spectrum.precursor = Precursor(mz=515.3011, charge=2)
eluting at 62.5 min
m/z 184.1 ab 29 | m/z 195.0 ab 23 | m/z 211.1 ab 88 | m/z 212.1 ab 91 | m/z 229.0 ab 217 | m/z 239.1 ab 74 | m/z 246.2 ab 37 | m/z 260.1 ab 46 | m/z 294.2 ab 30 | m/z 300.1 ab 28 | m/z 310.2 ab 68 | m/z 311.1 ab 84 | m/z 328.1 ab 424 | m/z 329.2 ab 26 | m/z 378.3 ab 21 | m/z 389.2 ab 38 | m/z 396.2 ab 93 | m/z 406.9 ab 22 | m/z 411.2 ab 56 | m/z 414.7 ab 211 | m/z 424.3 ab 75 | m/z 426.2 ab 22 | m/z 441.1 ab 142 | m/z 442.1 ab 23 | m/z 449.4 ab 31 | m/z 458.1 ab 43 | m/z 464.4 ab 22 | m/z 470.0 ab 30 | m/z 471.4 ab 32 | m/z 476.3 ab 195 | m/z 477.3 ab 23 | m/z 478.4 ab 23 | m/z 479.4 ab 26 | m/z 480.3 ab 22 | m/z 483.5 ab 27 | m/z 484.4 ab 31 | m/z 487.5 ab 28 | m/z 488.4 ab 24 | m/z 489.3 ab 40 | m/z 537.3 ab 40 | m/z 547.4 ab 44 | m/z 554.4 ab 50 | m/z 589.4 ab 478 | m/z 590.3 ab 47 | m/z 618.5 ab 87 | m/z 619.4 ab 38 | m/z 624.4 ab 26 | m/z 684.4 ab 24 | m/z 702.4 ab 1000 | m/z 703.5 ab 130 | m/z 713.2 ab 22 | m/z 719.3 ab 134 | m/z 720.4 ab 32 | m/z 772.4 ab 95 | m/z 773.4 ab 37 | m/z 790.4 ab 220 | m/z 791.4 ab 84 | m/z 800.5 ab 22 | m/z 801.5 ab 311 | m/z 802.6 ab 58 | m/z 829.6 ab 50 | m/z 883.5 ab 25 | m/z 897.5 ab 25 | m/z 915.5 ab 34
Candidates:
  NNVILSEIK (99%)
Formula: C45H80N12O15 | Error: +1.0 ppm | Intensity explained: 67% | From protein: Uncharacterized protein (mhp539, Q600B7) | Neutral mass: 1028.588 Da
Ions assigned:
| m/z | ion |
|---|---|
| 211.1 | b2-H2O+ |
| 212.1 | b2-NH3+ |
| 229.0 | b2+ |
| 260.1 | y2+ |
| 300.1 | a3+ |
| 310.2 | b3-H2O+ |
| 311.1 | b3-NH3+ |
| 328.1 | b3+ |
| 389.2 | y3+ |
| 424.3 | b4-NH3+ |
| 441.1 | b4+ |
| 442.1 | b4+ 13C |
| 476.3 | y4+ |
| 477.3 | y4+ 13C |
| 537.3 | b5-NH3+ |
| 554.4 | b5+ |
| 589.4 | y5+ |
| 590.3 | y5+ 13C |
| 624.4 | b6-NH3+ |
| 684.4 | y6-H2O+ |
| 702.4 | y6+ |
| 703.5 | y6+ 13C |
| 801.5 | y7+ |
| 802.6 | y7+ 13C |
| 883.5 | b8+ |
| 897.5 | y8-H2O+ |
| 915.5 | y8+ |

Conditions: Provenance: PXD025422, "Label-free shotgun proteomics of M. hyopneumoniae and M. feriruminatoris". Species in the dataset: Mesomycoplasma hyopneumoniae 232 and Mycoplasma feriruminatoris. Cleaved with trypsin. MS2 spectra: CID, acquired on LTQ Orbitrap Velos. Low-resolution MS/MS; allow 0.5 m/z on fragment masses.